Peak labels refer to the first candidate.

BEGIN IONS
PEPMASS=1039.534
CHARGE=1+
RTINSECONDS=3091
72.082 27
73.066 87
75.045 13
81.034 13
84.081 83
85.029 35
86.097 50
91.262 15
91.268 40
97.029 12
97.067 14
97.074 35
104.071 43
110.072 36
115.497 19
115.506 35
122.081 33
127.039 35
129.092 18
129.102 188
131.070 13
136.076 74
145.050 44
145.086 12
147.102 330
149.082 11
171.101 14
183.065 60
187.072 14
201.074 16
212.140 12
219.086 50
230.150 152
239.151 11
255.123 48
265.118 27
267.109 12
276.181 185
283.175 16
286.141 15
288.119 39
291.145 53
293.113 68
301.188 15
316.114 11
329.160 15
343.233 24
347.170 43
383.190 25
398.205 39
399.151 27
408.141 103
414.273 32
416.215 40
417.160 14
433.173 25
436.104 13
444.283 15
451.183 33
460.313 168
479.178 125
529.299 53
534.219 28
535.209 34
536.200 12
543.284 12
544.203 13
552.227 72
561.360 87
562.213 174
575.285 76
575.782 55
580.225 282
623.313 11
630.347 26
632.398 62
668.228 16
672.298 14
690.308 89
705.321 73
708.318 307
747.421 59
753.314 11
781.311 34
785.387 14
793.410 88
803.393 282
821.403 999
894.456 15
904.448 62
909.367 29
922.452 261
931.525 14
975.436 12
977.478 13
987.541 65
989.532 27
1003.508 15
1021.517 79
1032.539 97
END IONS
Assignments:
460.313	y4
561.360	y5 +T
632.398	y6 +A
747.421	y7 +D
293.113	b2 +YE
408.141	b3 +D
479.178	b4 +A
580.225	b5 +T
708.318	b6 +K
821.403	b7 +I
922.452	b8 +T
562.213	b5-H2O
690.308	b6-H2O
803.393	b7-H2O
904.448	b8-H2O
265.118	a2
451.183	a4
552.227	a5
793.410	a7
894.456	a8
1021.517	prec-H2O
187.072	DA internal
212.140	TK-H2O internal
230.150	TK internal
283.175	ATK-H2O internal
288.119	DAT internal
301.188	ATK internal
316.114	EDA internal
343.233	TKI internal
414.273	ATKI internal
416.215	DATK internal
417.160	EDAT internal
444.283	TKIT internal
72.082	imm V
84.081	imm K-NH3
86.097	imm L/I
136.076	imm Y
Proposed sequence: YEDATKITV - 99%
PTMs: none
Molecular formula: C46H74N10O17
Theoretical neutral mass: 1038.5233 Da
Matched intensity: 62%
Cleavages seen: 7 of 8
Protein: Replication protein A 70 kDa DNA-binding subunit (RPA1, P27694)
Protein's organism: Homo sapiens
Precursor neutral mass: 1038.527 Da
Order not shown by the fragments: Y1-E2

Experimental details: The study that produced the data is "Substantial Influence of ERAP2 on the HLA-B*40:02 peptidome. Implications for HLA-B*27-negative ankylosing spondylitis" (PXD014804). In terms of species, the sample is from Homo sapiens. Conditions of this sample: strain: HMy2.C1R transfected with HLA-B*40:02; material: B lymphoblastoid cells; extract: HLA class I-bound peptides (W6/32 immunoaffinity, acid elution). The peptides were measured without protease digestion. Peptides were fragmented with HCD and the spectra were recorded on Q Exactive.